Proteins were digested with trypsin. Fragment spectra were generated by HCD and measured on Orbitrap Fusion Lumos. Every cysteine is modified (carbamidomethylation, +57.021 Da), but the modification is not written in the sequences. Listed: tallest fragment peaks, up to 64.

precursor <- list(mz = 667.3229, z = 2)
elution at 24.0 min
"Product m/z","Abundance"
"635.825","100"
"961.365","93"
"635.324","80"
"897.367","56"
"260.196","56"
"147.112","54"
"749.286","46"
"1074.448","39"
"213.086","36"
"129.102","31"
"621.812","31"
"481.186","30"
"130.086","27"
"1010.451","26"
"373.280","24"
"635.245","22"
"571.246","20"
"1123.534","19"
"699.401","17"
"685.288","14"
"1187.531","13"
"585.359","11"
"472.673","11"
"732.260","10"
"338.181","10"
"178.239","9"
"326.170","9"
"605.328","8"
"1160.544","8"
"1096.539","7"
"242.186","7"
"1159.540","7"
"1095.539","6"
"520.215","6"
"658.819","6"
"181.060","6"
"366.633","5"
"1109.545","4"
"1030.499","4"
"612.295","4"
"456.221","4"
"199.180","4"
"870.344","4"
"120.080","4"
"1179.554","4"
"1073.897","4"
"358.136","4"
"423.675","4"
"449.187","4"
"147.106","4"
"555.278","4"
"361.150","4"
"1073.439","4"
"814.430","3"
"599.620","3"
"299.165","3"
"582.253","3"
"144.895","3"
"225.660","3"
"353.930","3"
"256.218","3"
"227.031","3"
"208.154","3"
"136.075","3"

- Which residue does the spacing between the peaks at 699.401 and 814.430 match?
  It works out to 115.029, which fits aspartate (D) (residue mass 115.027).

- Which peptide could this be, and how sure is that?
  M(ox)RTDDNPDIIK
Match confidence: secure

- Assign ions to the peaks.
  147.112: y1+, 260.196: y2+, 373.280: y3+, 585.359: y5+, 699.401: y6+, 814.430: y7+, 1030.499: y9+, 520.215: b4+, 635.245: b5+, 749.286: b6+, 423.675: b7++, 961.365: b8+, 481.186: b8++, 1074.448: b9+, 1187.531: b10+, 129.102: y1-H2O+, 130.086: y1-NH3+, 242.186: y2-H2O+, 456.221: y8-H2O++, 571.246: b5-CH4SO+, 685.288: b6-CH4SO+, 732.260: b6-NH3+, 366.633: b6-NH3++, 897.367: b8-CH4SO+, 472.673: b8-NH3++, 1010.451: b9-CH4SO+, 1123.534: b10-CH4SO+, 1159.540: a10+, 635.324: prec-CH4SO++, 213.086: PD internal, 326.170: PDI internal, 635.825: prec-CH4SO++ 13C, 1160.544: a10+ 13C

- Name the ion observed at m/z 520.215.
  It is b4+ at m/z 520.215: the first 4 residues (MRTD), charge 1+.

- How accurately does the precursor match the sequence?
  Calc. m/z 667.3245, error -2.3 ppm.